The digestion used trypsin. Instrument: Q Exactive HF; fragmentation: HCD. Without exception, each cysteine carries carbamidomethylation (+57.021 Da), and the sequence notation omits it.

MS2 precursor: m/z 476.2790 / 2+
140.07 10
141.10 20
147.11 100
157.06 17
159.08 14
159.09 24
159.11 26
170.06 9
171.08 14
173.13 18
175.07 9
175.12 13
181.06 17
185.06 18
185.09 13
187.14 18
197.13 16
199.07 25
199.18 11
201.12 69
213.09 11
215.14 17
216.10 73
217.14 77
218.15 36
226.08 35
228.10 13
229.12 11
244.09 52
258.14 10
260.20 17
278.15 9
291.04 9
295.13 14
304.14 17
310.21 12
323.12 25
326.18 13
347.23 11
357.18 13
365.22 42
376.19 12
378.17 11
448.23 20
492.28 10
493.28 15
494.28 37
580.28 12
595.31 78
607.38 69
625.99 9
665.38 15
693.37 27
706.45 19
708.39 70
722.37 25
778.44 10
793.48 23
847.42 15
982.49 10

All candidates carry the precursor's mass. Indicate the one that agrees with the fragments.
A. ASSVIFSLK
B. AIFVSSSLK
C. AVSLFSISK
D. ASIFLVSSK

ASSVIFSLK, labeled A. Match counts for b and y ions: 7 for A, 3 for B, 3 for C and 3 for D.

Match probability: 99%
Assigned peaks: 147.11 (y_1 +K), 260.20 (y_2 +L), 347.23 (y_3 +S), 607.38 (y_5 +IF), 706.45 (y_6 +V), 793.48 (y_7 +S), 159.08 (b_2 +AS), 228.10 (b_3-18)